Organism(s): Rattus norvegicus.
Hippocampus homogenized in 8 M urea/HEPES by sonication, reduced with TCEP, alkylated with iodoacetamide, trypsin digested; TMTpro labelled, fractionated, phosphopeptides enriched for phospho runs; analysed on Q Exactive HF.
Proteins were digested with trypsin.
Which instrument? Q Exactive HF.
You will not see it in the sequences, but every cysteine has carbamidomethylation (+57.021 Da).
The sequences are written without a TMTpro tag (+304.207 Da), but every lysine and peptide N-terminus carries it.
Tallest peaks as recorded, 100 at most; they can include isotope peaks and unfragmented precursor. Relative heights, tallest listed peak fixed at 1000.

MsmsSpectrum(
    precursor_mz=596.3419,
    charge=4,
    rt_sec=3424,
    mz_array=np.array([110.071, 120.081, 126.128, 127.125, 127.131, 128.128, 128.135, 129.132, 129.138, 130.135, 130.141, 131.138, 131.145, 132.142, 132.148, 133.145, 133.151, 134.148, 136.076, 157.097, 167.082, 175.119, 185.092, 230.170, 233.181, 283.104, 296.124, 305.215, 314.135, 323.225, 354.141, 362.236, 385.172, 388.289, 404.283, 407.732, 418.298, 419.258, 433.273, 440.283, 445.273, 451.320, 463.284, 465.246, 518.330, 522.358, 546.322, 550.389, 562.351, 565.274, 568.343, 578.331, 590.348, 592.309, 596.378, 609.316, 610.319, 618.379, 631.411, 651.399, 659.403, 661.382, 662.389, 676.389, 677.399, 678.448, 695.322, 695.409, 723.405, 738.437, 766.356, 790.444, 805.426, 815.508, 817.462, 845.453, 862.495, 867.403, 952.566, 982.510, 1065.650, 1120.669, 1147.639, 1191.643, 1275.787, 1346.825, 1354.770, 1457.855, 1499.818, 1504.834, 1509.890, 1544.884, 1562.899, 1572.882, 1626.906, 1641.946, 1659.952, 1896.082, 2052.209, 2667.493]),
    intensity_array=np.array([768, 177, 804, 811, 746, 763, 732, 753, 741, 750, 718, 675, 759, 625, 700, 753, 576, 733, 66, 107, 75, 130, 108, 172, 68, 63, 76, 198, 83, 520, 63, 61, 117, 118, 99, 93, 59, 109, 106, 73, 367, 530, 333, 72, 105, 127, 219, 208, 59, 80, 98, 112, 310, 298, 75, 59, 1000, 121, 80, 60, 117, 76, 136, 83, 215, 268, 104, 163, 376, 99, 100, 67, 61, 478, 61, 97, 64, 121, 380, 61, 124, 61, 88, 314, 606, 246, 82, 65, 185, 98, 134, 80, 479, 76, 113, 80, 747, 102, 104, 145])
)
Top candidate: GTM(+15.99)IPSEAPLLHHQVK - 99%
Formula: C94[13C]14H178N24[15N]4O29S
Theoretical neutral mass: 2381.3386 Da
From protein: Large ribosomal subunit protein uL24m (Mrpl24, Q66H47)
Measured neutral mass: 2381.338 Da
Peak annotations: 110.071 imm. H, 126.128 reporter ion, 127.125 reporter ion, 127.131 reporter ion, 128.128 reporter ion, 128.135 reporter ion, 129.132 reporter ion, 129.138 reporter ion, 130.135 reporter ion, 130.141 reporter ion, 131.138 reporter ion, 131.145 reporter ion, 132.142 reporter ion, 132.148 reporter ion, 133.145 reporter ion, 133.151 reporter ion, 134.148 reporter ion, 157.097 int(PS-CO), 167.082 int(PS-H2O), 185.092 int(PS), 296.124 int(PSE-H2O), 305.215 whole tag, 314.135 int(PSE), 362.236 b1, 385.172 int(PSEA), 445.273 b2-H2O, 451.320 y1, 463.284 b2, 546.322 b3-CH4SO, 550.389 y2, 592.309 b3-H2O, 610.319 b3, 659.403 b4-CH4SO, 678.448 y3, 695.409 a4, 723.405 b4, 738.437 y10++, 815.508 y4, 952.566 y5, 1065.650 y6, 1275.787 y8, 1346.825 y9, 1457.855 y10-H2O, 1544.884 y11-H2O, 1562.899 y11, 1641.946 y12-H2O, 1659.952 y12